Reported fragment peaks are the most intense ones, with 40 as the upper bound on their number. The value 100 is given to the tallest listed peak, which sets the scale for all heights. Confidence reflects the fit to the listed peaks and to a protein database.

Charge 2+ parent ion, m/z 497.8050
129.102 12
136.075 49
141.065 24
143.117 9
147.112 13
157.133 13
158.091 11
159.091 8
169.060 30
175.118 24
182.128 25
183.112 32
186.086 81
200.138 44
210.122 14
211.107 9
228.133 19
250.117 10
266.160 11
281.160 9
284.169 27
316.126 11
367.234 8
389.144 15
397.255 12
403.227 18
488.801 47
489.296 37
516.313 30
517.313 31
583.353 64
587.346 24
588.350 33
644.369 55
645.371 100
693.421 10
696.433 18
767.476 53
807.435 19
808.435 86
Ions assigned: 583.353 = y5; 767.476 = y7; 488.801 = p-H2O++; 200.138 = a2; 489.296 = p-NH3++; 284.169 = y2; 228.133 = b2; 696.433 = y6; 210.122 = b2-H2O; 147.112 = y1; 397.255 = y3; 129.102 = y1-H2O; 266.160 = y2-H2O; 693.421 = b7-H2O; 211.107 = b2-NH3; 281.160 = b3-H2O
Suggested sequence: QVAISVLHK
Reliability: 99%
Precursor error: -1.7 ppm
Explained intensity: 35%
Bonds covered: 6 of 8
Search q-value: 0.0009
Protein match: Valine--tRNA ligase (glp-4, Q9U1Q4)
Protein's organism: Caenorhabditis elegans
Observed mass: 993.595 Da

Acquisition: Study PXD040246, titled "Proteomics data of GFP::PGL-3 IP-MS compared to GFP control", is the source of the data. Sample source (organism): Caenorhabditis elegans. Conditions of this sample: material: embryos; treatment: heat stress (26 °C); extract: GFP-Trap immunoprecipitation. Proteolysis: trypsin. Note that the data were acquired on Orbitrap Exploris 480 with HCD fragmentation.